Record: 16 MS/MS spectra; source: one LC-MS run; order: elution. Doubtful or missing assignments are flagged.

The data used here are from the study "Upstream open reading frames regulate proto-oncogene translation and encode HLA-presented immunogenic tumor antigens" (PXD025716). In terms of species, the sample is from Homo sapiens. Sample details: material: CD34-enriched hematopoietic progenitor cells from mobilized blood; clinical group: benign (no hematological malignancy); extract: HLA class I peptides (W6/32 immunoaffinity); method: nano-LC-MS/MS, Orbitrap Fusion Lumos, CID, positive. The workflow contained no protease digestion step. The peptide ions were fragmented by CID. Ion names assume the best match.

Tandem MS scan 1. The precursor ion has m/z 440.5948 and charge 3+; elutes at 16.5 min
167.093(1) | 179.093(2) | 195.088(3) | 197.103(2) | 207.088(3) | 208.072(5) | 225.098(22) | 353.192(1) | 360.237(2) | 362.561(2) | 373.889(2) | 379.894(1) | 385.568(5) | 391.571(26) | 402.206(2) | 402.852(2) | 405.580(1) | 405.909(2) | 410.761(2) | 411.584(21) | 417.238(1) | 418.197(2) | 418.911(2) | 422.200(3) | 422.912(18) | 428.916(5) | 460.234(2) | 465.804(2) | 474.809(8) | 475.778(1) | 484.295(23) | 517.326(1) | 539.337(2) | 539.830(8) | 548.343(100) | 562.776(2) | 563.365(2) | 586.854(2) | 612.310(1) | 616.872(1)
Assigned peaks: 197.103 (a2), 207.088 (b2-H2O), 225.098 (b2), 353.192 (b3), 360.237 (y5++), 411.584 (y9+++), 475.778 (y7-NH3++), 484.295 (y7++), 539.337 (y8-H2O++), 539.830 (y8-NH3++), 548.343 (y8++), 563.365 (y4), 616.872 (y9++)
Candidate sequences:
- SHKTFRIKRF (99%)
Bonds covered: 5 of 9
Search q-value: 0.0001
Source protein: Large ribosomal subunit protein eL39 (RPL39, P62891)
Residues: 3-12

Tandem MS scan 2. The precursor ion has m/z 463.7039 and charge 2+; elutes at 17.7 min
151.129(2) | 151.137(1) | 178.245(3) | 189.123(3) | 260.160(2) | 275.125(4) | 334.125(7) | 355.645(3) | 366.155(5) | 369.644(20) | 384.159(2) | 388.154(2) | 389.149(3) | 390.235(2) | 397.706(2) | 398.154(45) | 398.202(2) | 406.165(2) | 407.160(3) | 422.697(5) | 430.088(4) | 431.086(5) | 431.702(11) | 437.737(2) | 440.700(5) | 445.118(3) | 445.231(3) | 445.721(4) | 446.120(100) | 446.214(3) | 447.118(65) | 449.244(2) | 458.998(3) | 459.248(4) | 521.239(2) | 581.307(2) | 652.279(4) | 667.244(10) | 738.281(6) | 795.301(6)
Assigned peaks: 189.123 (y2), 260.160 (y3), 275.125 (b2), 334.125 (b6++), 369.644 (b7++), 388.154 (b3-H2O), 389.149 (b8-H2O++), 398.154 (b8++), 406.165 (b3), 431.702 (precursor-CH4SO++), 521.239 (y6), 652.279 (y7), 667.244 (b6), 738.281 (b7), 795.301 (b8)
Candidate sequences:
- HHMGGM(ox)AGL (99%)
Bonds covered: 5 of 8
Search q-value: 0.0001
Source protein: Signal recognition particle subunit SRP54 (SRP54, P61011)
Residues: 472-480

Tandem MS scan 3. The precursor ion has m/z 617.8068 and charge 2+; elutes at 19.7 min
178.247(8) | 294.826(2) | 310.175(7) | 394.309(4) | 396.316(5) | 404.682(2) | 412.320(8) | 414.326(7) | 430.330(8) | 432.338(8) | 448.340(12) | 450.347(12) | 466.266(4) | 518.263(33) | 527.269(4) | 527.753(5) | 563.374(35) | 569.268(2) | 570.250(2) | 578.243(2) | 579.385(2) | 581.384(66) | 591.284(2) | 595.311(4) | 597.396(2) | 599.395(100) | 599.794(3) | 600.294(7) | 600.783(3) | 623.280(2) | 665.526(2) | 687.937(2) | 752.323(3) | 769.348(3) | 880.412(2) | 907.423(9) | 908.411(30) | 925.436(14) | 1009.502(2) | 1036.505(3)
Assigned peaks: 310.175 (y2), 404.682 (b7-H2O++), 466.266 (y4), 518.263 (b9-H2O++), 527.269 (b9++), 595.311 (y5), 623.280 (b5-NH3), 752.323 (b6-NH3), 769.348 (b6), 907.423 (b8-H2O), 908.411 (b8-NH3), 925.436 (b8), 1009.502 (y8), 1036.505 (b9-NH3)
Candidate sequences:
- QPREEEGVKY (99%)
Bonds covered: 5 of 9
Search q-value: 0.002
Source protein: DEP domain-containing mTOR-interacting protein (DEPTOR, Q8TB45)
Residues: 152-161

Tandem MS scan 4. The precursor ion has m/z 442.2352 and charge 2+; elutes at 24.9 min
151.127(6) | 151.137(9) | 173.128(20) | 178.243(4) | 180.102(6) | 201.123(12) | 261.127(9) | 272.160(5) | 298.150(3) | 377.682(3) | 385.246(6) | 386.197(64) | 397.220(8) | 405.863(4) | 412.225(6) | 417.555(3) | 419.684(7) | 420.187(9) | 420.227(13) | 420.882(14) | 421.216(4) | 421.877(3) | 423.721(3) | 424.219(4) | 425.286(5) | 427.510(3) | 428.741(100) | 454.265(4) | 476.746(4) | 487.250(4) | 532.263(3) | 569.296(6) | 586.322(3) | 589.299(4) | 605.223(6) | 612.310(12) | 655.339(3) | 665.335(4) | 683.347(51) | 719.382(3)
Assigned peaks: 173.128 (a2), 201.123 (b2), 272.160 (b3), 298.150 (y3), 397.220 (y4), 487.250 (b5), 569.296 (b6-NH3), 586.322 (b6), 612.310 (y6), 665.335 (y7-H2O), 683.347 (y7)
Candidate sequences:
- SLASQVHAA (99%)
Bonds covered: 4 of 8
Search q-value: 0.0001
Source protein: Inversin (INVS, Q9Y283)
Residues: 13-21

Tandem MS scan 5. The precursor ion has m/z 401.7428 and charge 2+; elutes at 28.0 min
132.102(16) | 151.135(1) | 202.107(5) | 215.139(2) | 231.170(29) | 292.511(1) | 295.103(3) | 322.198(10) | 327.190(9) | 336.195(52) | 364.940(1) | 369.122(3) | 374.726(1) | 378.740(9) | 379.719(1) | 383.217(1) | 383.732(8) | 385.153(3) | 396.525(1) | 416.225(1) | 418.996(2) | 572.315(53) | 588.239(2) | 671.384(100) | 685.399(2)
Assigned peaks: 132.102 (y1), 231.170 (y2), 327.190 (b7-H2O++), 336.195 (b7++), 416.225 (b4), 572.315 (b6), 671.384 (b7)
Candidate sequences:
- GRTTGVVL (90%)
Bonds covered: 3 of 7
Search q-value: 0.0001

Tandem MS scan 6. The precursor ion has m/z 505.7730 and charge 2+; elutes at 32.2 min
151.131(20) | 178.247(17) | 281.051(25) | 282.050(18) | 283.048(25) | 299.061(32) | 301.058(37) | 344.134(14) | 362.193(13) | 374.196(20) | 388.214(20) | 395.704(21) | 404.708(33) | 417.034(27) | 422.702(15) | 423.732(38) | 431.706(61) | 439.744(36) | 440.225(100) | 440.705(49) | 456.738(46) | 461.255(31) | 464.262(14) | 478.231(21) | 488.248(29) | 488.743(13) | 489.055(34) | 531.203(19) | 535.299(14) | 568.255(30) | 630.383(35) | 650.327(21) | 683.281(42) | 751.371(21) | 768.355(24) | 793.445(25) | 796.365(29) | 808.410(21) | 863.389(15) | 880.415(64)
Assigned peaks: 374.196 (b3), 395.704 (b7-H2O++), 404.708 (b7++), 440.225 (b8++), 808.410 (b7)
Candidate sequences:
- HHVYVTAAL (75%)
Apparently also in the isolation window: QHVVADTEL, 2+, precursor 506.26. Ions: 362.193 (y3), 464.262 (b4), 535.299 (b5), 650.327 (b6), 751.371 (b7), 880.415 (b8)

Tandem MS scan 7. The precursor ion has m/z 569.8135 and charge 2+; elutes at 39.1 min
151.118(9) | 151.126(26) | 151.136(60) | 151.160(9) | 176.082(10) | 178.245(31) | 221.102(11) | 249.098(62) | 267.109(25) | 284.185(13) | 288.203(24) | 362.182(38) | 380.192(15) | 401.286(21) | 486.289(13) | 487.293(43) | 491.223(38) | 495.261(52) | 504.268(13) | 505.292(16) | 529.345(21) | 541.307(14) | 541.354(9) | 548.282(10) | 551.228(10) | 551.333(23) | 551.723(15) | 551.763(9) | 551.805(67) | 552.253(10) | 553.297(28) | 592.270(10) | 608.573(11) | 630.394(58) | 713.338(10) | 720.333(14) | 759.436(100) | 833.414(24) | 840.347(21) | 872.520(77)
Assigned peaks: 249.098 (b2-H2O), 267.109 (b2), 288.203 (y2), 362.182 (b3-H2O), 380.192 (b3), 401.286 (y3), 491.223 (b4-H2O), 495.261 (b8-H2O++), 504.268 (b8++), 505.292 (y8++), 529.345 (y4), 592.270 (b5-H2O), 630.394 (y5), 720.333 (b6-H2O), 759.436 (y6), 833.414 (b7-H2O), 872.520 (y7)
Candidate sequences:
- EHIETQIRL (99%)
Bonds covered: 8 of 8
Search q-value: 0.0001
Source protein: EF-hand and coiled-coil domain-containing protein 1 (EFCC1, Q9HA90)
Residues: 168-176

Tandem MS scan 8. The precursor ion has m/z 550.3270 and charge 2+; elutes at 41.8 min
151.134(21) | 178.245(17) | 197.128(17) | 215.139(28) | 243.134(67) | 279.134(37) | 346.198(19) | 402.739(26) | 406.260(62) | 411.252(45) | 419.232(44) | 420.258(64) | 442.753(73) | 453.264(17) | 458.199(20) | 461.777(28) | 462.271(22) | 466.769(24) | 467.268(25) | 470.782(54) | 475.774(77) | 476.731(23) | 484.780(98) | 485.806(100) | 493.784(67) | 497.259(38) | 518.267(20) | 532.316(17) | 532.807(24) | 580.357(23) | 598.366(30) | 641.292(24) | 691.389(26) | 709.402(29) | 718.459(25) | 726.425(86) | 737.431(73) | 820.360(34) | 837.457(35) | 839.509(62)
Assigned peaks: 243.134 (y2-H2O), 411.252 (b7-H2O++), 420.258 (b7++), 467.268 (b4-H2O), 475.774 (b8-H2O++), 484.780 (b8++), 485.806 (y8++), 580.357 (b5-H2O), 598.366 (b5), 709.402 (b6-NH3), 726.425 (b6), 839.509 (b7)
Candidate sequences:
- ERAKLQIEL (99%)
Bonds covered: 5 of 8
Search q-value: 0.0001
Source protein: Lamin-B1 (LMNB1, P20700)
Residues: 99-107

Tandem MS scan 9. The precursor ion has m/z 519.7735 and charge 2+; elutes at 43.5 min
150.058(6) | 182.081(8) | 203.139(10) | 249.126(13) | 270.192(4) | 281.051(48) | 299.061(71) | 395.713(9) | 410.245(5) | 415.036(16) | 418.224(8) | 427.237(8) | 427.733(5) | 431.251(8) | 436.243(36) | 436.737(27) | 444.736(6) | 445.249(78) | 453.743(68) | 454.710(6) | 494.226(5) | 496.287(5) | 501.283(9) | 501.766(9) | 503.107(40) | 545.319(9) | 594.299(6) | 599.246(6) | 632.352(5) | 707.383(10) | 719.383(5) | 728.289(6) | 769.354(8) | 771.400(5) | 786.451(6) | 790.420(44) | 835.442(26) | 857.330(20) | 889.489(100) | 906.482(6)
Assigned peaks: 150.058 (y1), 249.126 (y2), 270.192 (b2), 395.713 (b7++), 436.243 (b8-H2O++), 436.737 (b8-NH3++), 445.249 (b8++), 494.226 (y5), 545.319 (b4), 632.352 (b5), 719.383 (b6), 769.354 (y7), 790.420 (b7), 889.489 (b8)
Candidate sequences:
- LRFQSSAVM (99%)
Bonds covered: 6 of 8
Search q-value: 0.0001

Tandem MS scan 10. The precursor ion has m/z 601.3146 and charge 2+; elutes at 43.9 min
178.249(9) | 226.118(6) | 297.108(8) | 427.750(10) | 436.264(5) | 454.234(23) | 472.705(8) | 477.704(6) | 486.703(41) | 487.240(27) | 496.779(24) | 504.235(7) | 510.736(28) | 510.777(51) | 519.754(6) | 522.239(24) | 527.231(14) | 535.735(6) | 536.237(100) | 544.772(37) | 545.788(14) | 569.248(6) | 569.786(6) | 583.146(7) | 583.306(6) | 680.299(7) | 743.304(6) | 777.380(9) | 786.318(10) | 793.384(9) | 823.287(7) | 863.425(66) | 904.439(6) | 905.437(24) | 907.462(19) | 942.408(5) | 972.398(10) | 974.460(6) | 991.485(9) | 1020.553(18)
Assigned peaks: 454.234 (b8++), 487.240 (y8-H2O++), 510.777 (b9++), 544.772 (y9++), 863.425 (y7), 907.462 (b8), 974.460 (y8-NH3), 991.485 (y8), 1020.553 (b9)
Candidate sequences:
- LPQPERDAIY (99%)
Bonds covered: 5 of 9
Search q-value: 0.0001
Source protein: DNA-binding protein SATB1 (SATB1, Q01826)
Residues: 558-567

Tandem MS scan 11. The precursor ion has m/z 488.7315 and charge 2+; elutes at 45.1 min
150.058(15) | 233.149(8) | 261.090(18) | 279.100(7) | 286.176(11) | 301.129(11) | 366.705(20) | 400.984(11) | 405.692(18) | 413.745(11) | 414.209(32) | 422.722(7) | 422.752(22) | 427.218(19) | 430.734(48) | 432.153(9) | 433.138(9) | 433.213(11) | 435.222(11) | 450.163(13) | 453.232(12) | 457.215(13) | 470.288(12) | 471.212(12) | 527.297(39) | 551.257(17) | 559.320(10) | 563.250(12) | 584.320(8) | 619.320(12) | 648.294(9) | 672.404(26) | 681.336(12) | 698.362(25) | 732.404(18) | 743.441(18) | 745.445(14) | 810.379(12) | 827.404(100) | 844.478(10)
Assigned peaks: 150.058 (y1), 261.090 (y2-H2O), 279.100 (y2), 301.129 (b2), 405.692 (b7-NH3++), 414.209 (b3), 432.153 (y4-H2O), 433.138 (y4-NH3), 450.163 (y4), 527.297 (b4), 563.250 (y5), 584.320 (b5), 681.336 (b6-NH3), 698.362 (b6), 810.379 (b7-NH3), 827.404 (b7)
Candidate sequences:
- YHILGNEM (99%)
Bonds covered: 6 of 7
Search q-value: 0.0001
Source protein: Kelch-like protein 24 (KLHL24, Q6TFL4)
Residues: 291-298

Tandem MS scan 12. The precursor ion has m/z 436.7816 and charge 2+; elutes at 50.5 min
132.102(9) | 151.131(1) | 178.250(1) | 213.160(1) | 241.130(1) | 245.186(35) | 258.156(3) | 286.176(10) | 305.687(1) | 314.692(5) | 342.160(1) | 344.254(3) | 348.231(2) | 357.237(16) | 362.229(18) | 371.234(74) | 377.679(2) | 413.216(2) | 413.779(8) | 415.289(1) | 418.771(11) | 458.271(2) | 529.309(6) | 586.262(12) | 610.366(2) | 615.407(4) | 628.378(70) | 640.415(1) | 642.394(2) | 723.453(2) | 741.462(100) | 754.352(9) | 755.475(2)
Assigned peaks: 132.102 (y1), 213.160 (internal VL), 241.130 (b2-NH3), 245.186 (y2), 258.156 (b2), 305.687 (b6-H2O++), 314.692 (b6++), 344.254 (y3), 362.229 (b7-H2O++), 415.289 (y4), 458.271 (b4), 529.309 (b5), 610.366 (b6-H2O), 615.407 (y6), 628.378 (b6), 723.453 (b7-H2O), 741.462 (b7)
Candidate sequences:
- TRISAVLL (99%)
Bonds covered: 5 of 7
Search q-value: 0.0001
Source protein: T-complex protein 11-like protein 2 (TCP11L2, Q8N4U5)
Residues: 368-375

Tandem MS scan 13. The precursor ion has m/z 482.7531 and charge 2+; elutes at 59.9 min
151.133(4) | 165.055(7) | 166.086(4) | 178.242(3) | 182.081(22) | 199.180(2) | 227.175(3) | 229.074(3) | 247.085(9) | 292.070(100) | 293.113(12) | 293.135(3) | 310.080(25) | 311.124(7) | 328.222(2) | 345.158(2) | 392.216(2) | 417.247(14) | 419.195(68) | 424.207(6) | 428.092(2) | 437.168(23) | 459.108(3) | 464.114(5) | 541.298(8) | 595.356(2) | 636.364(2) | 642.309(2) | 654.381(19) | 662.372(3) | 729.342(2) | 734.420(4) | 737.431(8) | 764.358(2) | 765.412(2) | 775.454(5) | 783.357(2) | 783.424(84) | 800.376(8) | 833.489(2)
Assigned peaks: 182.081 (y1), 293.113 (y2-H2O), 311.124 (y2), 424.207 (y3), 541.298 (b5), 654.381 (b6), 765.412 (b7-H2O), 783.424 (b7)
Candidate sequences:
- QTTPLIEY (40%)
- APATSILEY (25%)

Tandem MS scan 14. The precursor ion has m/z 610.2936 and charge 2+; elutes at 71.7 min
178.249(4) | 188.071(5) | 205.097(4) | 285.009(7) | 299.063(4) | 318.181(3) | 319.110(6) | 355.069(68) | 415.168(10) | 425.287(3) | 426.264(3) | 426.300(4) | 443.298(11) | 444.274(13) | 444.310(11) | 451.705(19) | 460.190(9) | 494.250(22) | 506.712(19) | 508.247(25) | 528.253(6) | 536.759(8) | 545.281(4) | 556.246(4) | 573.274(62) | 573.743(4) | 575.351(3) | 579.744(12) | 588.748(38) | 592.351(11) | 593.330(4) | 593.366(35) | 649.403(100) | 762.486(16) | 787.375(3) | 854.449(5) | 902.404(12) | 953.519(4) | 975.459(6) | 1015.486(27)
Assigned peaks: 205.097 (y1), 318.181 (y2), 451.705 (b7++), 508.247 (b8++), 536.759 (y8++), 787.375 (b6), 902.404 (b7), 975.459 (y7), 1015.486 (b8)
Candidate sequences:
- FPIEYHDIW (99%)
Bonds covered: 5 of 8
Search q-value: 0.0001
Source protein: Ribonucleoside-diphosphate reductase subunit M2 (RRM2, P31350)
Residues: 83-91

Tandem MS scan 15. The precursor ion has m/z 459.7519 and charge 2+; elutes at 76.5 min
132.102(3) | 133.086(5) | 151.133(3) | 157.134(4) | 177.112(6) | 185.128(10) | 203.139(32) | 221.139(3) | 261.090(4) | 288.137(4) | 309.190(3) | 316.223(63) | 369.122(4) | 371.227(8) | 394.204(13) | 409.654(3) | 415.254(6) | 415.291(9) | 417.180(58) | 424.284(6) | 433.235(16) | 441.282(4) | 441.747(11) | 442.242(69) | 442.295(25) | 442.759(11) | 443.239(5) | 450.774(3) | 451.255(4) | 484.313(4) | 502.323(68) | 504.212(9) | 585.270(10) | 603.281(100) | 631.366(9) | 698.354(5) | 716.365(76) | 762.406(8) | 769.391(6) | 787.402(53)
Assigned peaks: 132.102 (y1), 185.128 (y2-H2O), 203.139 (y2), 261.090 (internal ME), 288.137 (b3), 316.223 (y3), 371.227 (internal SVIA), 415.291 (y4), 417.180 (b4), 484.313 (y5-H2O), 502.323 (y5), 504.212 (b5), 585.270 (b6-H2O), 603.281 (b6), 631.366 (y6), 698.354 (b7-H2O), 716.365 (b7), 762.406 (y7), 769.391 (b8-H2O), 787.402 (b8)
Candidate sequences:
- GVMESVIAL (99%)
Bonds covered: 7 of 8
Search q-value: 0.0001
Source protein: Protein unc-45 homolog A (UNC45A, Q9H3U1)
Residues: 437-445

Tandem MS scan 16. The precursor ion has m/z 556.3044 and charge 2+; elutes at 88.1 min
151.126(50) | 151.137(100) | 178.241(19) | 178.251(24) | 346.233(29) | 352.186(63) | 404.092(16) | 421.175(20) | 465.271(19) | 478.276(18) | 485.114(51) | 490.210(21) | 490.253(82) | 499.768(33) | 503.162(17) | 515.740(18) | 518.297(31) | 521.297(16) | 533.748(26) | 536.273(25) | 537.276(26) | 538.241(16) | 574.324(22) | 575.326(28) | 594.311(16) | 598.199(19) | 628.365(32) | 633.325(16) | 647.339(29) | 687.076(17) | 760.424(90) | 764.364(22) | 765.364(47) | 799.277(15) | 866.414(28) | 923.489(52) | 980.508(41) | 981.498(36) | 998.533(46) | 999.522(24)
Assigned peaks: 352.186 (y3), 465.271 (y4), 518.297 (b4), 594.311 (y5), 647.339 (b5), 760.424 (b6), 923.489 (b7), 980.508 (b8)
Candidate sequences:
- YLLQEIYGI (99%)
Bonds covered: 5 of 8
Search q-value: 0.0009